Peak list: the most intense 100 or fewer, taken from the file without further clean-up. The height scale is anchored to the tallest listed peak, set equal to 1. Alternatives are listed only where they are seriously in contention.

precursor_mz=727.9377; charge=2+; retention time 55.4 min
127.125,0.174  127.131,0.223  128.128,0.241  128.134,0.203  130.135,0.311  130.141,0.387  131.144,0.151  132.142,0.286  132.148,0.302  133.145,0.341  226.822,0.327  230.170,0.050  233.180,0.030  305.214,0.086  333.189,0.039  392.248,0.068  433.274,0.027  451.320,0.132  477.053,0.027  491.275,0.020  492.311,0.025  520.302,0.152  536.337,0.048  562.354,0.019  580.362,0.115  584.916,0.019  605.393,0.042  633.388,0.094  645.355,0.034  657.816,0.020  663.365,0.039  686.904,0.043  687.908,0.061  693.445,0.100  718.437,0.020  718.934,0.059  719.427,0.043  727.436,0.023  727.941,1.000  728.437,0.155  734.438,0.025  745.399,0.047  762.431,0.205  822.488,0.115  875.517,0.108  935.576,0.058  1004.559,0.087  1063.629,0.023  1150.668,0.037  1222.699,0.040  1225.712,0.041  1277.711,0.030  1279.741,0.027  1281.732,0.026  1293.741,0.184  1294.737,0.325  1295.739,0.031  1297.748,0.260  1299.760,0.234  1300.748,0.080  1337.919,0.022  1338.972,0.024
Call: (+304.21)-SQIEIQ(+0.98)K(+304.21)
Certainty: very strong
Calculated mass: 1453.8637 Da; Precursor mass error: -2.0 ppm; Bonds covered: 6 of 6; Source protein: OmpH protein (ompH, Q6MMX8); Protein positions: 103-109; Organism: Bdellovibrio bacteriovorus; Neutral mass: 1453.861 Da
Identified fragments: 451.320 (y1) | 580.362 (y2) | 693.445 (y3) | 822.488 (y4) | 935.576 (y5) | 1063.629 (y6) | 392.248 (b1) | 520.302 (b2) | 633.388 (b3) | 762.431 (b4) | 875.517 (b5) | 1004.559 (b6) | 562.354 (y2-H2O) | 745.399 (b4-NH3) | 492.311 (a2) | 605.393 (a3) | 734.438 (a4) | 718.934 (p-H2O²⁺) | 727.941 (p²⁺) | 305.214 (cleaved tag) | 127.125 (reporter) | 127.131 (reporter) | 128.128 (reporter) | 128.134 (reporter) | 130.135 (reporter) | 130.141 (reporter) | 131.144 (reporter) | 132.142 (reporter) | 132.148 (reporter) | 133.145 (reporter) | 728.437 (p²⁺ 13C)

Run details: For digestion, trypsin was used. Note that the instrument was Orbitrap Fusion Lumos.